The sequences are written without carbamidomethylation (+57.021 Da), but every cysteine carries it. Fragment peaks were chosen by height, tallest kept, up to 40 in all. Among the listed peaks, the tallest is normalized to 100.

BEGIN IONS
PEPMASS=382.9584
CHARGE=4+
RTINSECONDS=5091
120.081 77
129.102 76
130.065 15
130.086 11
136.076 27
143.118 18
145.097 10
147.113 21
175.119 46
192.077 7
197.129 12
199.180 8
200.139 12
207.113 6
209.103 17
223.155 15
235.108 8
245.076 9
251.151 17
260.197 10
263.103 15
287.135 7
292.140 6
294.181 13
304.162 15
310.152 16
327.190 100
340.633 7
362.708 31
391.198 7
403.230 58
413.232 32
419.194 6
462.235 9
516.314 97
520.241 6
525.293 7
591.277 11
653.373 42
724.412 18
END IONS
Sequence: AKFDELTAHLVER, probability 99%
Mods: none | Formula: C68H109N19O21 | Calculated monoisotopic mass: 1527.8045 Da | Explained intensity: 73% | Bonds covered: 10 of 12 | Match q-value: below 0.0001
Peak assignments: [(120.081, "imm. F"), (175.119, "y1"), (200.139, "b2"), (209.103, "int. AH"), (223.155, "int. HL-28"), (235.108, "int. FD-28"), (245.076, "int. DE"), (251.151, "int. HL"), (263.103, "int. FD"), (287.135, "y2-17"), (292.140, "int. TAH-18"), (304.162, "y2"), (310.152, "int. TAH"), (327.190, "y5^2+"), (362.708, "y6^2+"), (391.198, "int. KFD"), (403.230, "y3"), (413.232, "y7^2+"), (462.235, "b4"), (516.314, "y4"), (520.241, "int. KFDE"), (525.293, "y9-18^2+"), (591.277, "b5"), (653.373, "y5"), (724.412, "y6")]

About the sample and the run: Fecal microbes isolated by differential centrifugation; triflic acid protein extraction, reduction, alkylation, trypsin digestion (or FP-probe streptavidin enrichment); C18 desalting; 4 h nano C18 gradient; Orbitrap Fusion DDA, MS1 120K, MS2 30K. The enzyme used for digestion was trypsin. Instrument used: Orbitrap Fusion. Fragmentation used: HCD.